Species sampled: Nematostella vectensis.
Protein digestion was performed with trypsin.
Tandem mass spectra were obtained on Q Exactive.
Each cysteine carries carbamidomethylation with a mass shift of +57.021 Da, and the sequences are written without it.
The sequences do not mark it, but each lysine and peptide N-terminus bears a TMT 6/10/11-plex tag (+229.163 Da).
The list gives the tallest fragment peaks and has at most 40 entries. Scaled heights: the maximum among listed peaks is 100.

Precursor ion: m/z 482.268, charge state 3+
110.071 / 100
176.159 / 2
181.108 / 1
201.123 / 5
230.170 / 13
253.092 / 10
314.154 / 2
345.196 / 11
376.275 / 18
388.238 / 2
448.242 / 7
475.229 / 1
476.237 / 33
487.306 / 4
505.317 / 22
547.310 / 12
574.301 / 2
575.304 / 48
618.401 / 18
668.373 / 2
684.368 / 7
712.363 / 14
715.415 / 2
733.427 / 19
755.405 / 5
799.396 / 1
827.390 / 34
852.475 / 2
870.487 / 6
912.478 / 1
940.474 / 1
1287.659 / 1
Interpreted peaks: {"y1+ +K": 376.28, "y2+ +E": 505.32, "y3+ +L": 618.40, "y4+ +D": 733.43, "y5+ +H": 870.49, "b1+ +D": 345.20, "b2+ +M": 476.24, "b3+ +V": 575.30, "b4+ +H": 712.36, "b5+ +D": 827.39, "b6+ +L": 940.47, "y2-H2O+": 487.31, "y4-H2O+": 715.42, "y5-H2O+": 852.48, "a2+": 448.24, "a3+": 547.31, "a4+": 684.37, "a5+": 799.40, "a6+": 912.48, "int. HD": 253.09, "immonium H": 110.07, "intact tag": 230.17}
Potential peptides: {"DMVHDLEK": "almost certain, 99%"}
Modified residues: only the fixed ones; Theoretical neutral mass: 1443.7797 Da; Share of listed intensity explained: 94%; Backbone bonds with an ion: 7 of 7; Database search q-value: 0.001; Measured neutral mass: 1443.782 Da; Residues whose order the peaks leave open: none